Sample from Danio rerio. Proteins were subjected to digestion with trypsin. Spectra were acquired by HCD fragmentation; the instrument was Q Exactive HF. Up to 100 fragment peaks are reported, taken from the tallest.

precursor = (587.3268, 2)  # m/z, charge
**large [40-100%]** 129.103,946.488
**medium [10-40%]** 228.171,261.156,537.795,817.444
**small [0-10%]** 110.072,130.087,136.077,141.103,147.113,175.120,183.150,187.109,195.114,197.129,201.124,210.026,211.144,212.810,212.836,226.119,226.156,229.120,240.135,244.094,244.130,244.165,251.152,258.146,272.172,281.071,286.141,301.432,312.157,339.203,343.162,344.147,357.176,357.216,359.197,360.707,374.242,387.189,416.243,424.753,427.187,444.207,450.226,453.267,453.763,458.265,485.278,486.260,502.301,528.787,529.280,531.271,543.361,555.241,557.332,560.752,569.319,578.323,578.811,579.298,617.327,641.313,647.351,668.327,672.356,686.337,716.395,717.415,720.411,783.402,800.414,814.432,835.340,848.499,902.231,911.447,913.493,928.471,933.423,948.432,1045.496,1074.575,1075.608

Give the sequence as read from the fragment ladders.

The precursor m/z of 587.3268 at charge 2+ translates to a neutral mass of 1172.639 Da.

y series from the C-terminal end, starting value H2O + H+ (19.018):
y1 147.113: +128.095 = K
y2 261.156: +114.043 = N
y3 374.242: +113.086 = L/I
y4 502.301: +128.059 = Q
y5 617.327: +115.026 = D
y6 716.395: +99.068 = V
y7 817.444: +101.049 = T
y8 946.488: +129.044 = E
y9 1074.575: +128.087 = K
From the end of the y ladder to the whole peptide (MH+): 99.07 = V

b series read N-terminus first; origin at a proton (1.007):
b2 228.171: +227.164 = a gap that fits K + V (order open)
b3 357.216: +129.045 = E
b4 458.265: +101.049 = T
b5 557.332: +99.067 = V
b6 672.356: +115.024 = D
b7 800.414: +128.058 = Q
End of the b ladder to MH+ - H2O: 355.22 = an unassigned stretch

The matching sequence is VKETVDQINK, which has a calculated mass of 1172.640 Da. Note that the steps do not separate L from I.

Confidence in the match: 0.99
Peak identities: 129.10 is y1-H2O; 130.09 is y1-NH3; 147.11 is y1; 201.12 is TV internal; 211.14 is b2-NH3; 228.17 is b2; 240.14 is KE-H2O internal; 244.09 is DQ internal; 244.13 is y2-NH3; 258.15 is KE internal; 261.16 is y2; 339.20 is b3-H2O; 343.16 is VDQ internal; 357.18 is DQI internal; 357.22 is b3; 374.24 is y3; 444.21 is TVDQ internal; 458.27 is b4; 485.28 is y4-NH3; 502.30 is y4; 528.79 is y9-H2O^2+; 529.28 is y9-NH3^2+; 537.80 is y9^2+; 557.33 is b5; 578.32 is parent-H2O^2+; 578.81 is parent-NH3^2+; 617.33 is y5; 672.36 is b6; 716.40 is y6; 800.41 is b7; 817.44 is y7; 928.47 is y8-H2O; 946.49 is y8; 1074.58 is y9